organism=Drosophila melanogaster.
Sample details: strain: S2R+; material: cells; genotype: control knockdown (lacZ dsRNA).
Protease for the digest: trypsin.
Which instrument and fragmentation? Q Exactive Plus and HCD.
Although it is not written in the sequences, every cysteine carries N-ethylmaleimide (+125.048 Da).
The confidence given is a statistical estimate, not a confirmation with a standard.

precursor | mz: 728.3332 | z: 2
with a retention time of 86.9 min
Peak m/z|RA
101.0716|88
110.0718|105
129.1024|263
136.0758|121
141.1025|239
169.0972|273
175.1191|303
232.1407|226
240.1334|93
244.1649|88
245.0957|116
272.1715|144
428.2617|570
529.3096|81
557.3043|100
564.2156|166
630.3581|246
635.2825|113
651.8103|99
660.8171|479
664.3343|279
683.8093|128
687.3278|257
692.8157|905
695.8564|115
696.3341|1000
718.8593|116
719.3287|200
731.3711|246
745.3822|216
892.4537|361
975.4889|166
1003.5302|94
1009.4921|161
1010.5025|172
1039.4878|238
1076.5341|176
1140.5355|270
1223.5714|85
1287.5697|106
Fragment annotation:
- 175.1191: y1 +R
- 232.1407: y2 +G
- 428.2617: y4 +PV
- 529.3096: y5 +T
- 630.3581: y6 +T
- 745.3822: y7 +D
- 892.4537: y8 +F
- 1039.4878: y9 +M[Oxidation]
- 1140.5355: y10 +T
- 1287.5697: y11 +M[Oxidation]
- 692.8157: y12++ +P
- 169.0972: b2 +AP
- 564.2156: b5 +M[Oxidation]TM[Oxidation]
- 975.4889: y9-CH4SO
- 1076.5341: y10-CH4SO
- 1223.5714: y11-CH4SO
- 635.2825: y11-H2O++
- 660.8171: y12-CH4SO++
- 683.8093: y12-H2O++
- 141.1025: a2
- 696.3341: prec-CH4SO++
- 719.3287: prec-H2O++
- 245.0957: PM[Oxidation] internal
Proposed sequence: APM[Oxidation]TM[Oxidation]FDTTPVGR, probability 0.99
Formula: C61H98N16O21S2; Monoisotopic mass: 1454.6534 Da; Precursor error: -1.1 ppm; Share of listed intensity explained: 72%; Cleavages seen: 11 of 12; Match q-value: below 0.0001; Neutral mass: 1454.652 Da